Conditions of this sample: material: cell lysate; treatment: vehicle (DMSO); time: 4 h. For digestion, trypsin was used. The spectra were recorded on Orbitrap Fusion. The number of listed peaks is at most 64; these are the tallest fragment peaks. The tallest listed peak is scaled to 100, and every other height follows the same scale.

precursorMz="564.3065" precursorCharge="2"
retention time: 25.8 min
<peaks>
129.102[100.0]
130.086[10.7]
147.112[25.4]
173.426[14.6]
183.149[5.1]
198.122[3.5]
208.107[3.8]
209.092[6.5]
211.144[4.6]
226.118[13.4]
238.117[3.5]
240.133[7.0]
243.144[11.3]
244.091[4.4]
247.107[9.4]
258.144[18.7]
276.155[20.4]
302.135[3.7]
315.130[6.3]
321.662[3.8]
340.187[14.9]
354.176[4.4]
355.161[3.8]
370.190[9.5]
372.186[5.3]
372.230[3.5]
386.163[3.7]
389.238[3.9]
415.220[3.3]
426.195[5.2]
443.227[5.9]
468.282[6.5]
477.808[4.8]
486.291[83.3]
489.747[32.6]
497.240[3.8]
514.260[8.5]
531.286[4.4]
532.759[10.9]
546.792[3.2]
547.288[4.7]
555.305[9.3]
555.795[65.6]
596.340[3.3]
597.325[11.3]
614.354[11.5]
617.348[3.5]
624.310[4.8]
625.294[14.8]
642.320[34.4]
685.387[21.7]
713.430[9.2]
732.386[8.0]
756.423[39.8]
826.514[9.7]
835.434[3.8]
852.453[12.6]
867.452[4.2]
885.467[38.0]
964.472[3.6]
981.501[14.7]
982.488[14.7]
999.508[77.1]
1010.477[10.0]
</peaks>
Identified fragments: y1 +K (147.11), y2 +E (276.16), y3 +L (389.24), y4 +P (486.29), y5 +Q (614.35), y6 +A (685.39), y7 +A (756.42), y8 +E (885.47), y9 +N (999.51), b2 +KN (243.14), b3 +E (372.19), b4 +A (443.23), b5 +A (514.26), b6 +Q (642.32), b6(2+) (321.66), b7(2+) +P (370.19), b8 +L (852.45), b9 +E (981.50), y1-H2O (129.10), y1-NH3 (130.09), y2-H2O (258.14), y4-H2O (468.28), y5-H2O (596.34), y5-NH3 (597.33), y8-H2O (867.45), y9-NH3 (982.49), b2-NH3 (226.12), b3-H2O (354.18), b3-NH3 (355.16), b4-NH3 (426.20), b5-NH3 (497.24), b6-H2O (624.31), b6-NH3 (625.29), b8-NH3 (835.43), b9-NH3 (964.47), precursor-H2O(2+) (555.31), precursor-NH3(2+) (555.80), int PL-CO (183.15), int PL (211.14), int NE (244.09), int NEA (315.13), int PLE (340.19), int NEAA (386.16)
Peptide call: KNEAAQPLEK [0.99]
PTMs: none | Calculated monoisotopic mass: 1126.5982 Da | Error: +0.2 ppm | Explained intensity: 83% | Bonds covered: 9 of 9 | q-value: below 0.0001 | Protein's organism: Enterocloster citroniae | Residues the ladder does not order: none